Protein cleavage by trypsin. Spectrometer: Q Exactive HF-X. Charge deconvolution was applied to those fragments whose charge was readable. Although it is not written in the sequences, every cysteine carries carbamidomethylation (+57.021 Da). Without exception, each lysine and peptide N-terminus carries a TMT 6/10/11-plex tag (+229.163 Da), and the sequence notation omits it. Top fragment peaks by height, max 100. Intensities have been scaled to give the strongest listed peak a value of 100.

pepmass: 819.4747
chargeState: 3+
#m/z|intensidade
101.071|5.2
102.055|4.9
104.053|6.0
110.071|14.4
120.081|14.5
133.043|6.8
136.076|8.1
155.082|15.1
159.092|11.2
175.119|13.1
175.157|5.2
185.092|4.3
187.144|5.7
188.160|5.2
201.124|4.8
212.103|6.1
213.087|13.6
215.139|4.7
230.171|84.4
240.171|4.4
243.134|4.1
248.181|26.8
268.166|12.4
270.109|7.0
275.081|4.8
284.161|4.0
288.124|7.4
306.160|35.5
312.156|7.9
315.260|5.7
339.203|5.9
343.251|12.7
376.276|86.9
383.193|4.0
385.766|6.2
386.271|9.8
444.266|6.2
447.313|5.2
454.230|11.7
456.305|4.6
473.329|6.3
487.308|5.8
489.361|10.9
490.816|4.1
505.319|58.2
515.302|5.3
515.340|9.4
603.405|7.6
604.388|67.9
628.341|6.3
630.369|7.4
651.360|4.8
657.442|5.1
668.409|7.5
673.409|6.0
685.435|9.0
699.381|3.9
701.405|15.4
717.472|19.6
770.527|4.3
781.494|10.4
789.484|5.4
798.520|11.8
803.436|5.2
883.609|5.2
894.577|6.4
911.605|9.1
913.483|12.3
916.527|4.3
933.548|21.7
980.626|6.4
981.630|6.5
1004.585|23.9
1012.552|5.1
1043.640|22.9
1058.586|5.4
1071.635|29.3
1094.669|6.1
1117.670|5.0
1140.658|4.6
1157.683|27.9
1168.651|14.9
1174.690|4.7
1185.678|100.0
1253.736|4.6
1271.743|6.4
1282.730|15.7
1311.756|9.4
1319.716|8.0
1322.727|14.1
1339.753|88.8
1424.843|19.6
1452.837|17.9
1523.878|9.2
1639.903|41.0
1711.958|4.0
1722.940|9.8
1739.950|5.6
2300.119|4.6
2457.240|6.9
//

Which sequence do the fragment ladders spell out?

Precursor: m/z 819.4747; charge: 3+; neutral mass: 2455.402 Da.

With water plus a proton (19.018) as the starting point, the y ladder from the C-terminus reads:
y1 376.276: +357.258 = K(+229.16)
y2 505.319: +129.043 = E
y3 604.388: +99.069 = V
y4 717.472: +113.084 = L/I
y6 933.548: +216.076 = a gap that fits D + T, or E + S (order open)
y7 1004.585: +71.037 = A
y8 1117.670: +113.085 = L/I
y9 1174.690: +57.020 = G
y10 1271.743: +97.053 = P
Between the last y ion and the whole peptide (MH+): 1184.67 = a gap that this step does not resolve

Beginning at a proton (1.007), read the b ions from the N-terminus:
b1 386.271: +385.264 = R with the terminal +229.16
b3 685.435: +299.164 = a gap that fits L/I + W (order open)
b4 798.520: +113.085 = L/I
b5 911.605: +113.085 = L/I
b6 1071.635: +160.030 = C(+57.02)
b7 1185.678: +114.043 = N
b8 1282.730: +97.052 = P
b9 1339.753: +57.023 = G
b10 1452.837: +113.084 = L/I
b11 1523.878: +71.041 = A
b13 1739.950: +216.072 = a gap that fits D + T, or E + S (order open)

These singly charged ions give only part of the sequence: R<gap 299.164>LLCNPGLA<gap 216.072>LVEK. Each L may be isoleucine.

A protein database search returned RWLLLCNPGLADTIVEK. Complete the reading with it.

WL weighs 299.163, for the gap of 299.164.
DT weighs 216.075, for the gap of 216.072.
The peptide's calculated mass is 2455.403 Da.

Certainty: 99%
Identified fragments:
- 376.276: y1 +K
- 505.319: y2 +E
- 604.388: y3 +V
- 717.472: y4 +I
- 933.548: y6 +DT
- 1004.585: y7 +A
- 1117.670: y8 +L
- 1174.690: y9 +G
- 1271.743: y10 +P
- 386.271: b1 +R
- 685.435: b3 +WL
- 798.520: b4 +L
- 911.605: b5 +L
- 456.305: b5++
- 1071.635: b6 +C
- 1185.678: b7 +N
- 1282.730: b8 +P
- 1339.753: b9 +G
- 1452.837: b10 +L
- 1523.878: b11 +A
- 1739.950: b13 +DT
- 487.308: y2-H2O
- 916.527: y6-NH3
- 1253.736: y10-H2O
- 668.409: b3-NH3
- 781.494: b4-NH3
- 894.577: b5-NH3
- 1168.651: b7-NH3
- 1322.727: b9-NH3
- 657.442: a3
- 770.527: a4
- 883.609: a5
- 1043.640: a6
- 1157.683: a7
- 1311.756: a9
- 1424.843: a10
- 1711.958: a13
- 155.082: internal PG
- 187.144: internal TI-CO
- 212.103: internal NP
- 215.139: internal TI
- 268.166: internal PGL
- 275.081: internal CN
- 339.203: internal PGLA
- 454.230: internal PGLAD
- 102.055: E immonium
- 133.043: C(cam) immonium
- 159.092: W immonium
- 230.171: cleaved tag